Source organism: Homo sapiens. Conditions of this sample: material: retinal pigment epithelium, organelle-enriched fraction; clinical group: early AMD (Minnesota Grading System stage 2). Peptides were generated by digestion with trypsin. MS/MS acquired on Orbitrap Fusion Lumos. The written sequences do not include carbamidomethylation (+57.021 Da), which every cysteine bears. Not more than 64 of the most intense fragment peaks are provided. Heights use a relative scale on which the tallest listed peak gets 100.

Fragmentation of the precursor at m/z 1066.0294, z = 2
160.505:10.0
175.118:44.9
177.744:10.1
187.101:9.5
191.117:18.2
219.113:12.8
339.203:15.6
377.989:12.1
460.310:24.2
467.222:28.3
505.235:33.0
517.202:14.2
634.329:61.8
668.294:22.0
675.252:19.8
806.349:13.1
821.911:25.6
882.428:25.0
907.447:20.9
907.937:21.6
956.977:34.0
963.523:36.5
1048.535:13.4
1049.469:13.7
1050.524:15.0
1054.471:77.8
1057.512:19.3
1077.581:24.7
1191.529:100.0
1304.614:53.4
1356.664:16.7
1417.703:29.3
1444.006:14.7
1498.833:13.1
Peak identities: [(175.118, "y1"), (191.117, "a2"), (219.113, "b2"), (339.203, "internal-PQL"), (505.235, "y5"), (668.294, "y6"), (821.911, "y15++"), (882.428, "y8"), (907.447, "y18++"), (956.977, "y19++"), (1054.471, "y10"), (1057.512, "precursor-NH3++"), (1077.581, "b11"), (1191.529, "y11"), (1304.614, "y12"), (1417.703, "y13")]
ID: AFVGGGPQLLHGDTIYSGADR (confident, 99%)
Monoisotopic mass: 2130.0494 Da; Error: -2.4 ppm; Intensity explained: 62%; Bonds covered: 11 of 20; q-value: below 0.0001; Protein match: B9 domain-containing protein 2 (B9D2, Q9BPU9); Species: Homo sapiens; Precursor neutral mass: 2130.044 Da; Order not fixed by the main ion series: A1-F2, P7-Q8, G12-D13, T14-I15, S17-D20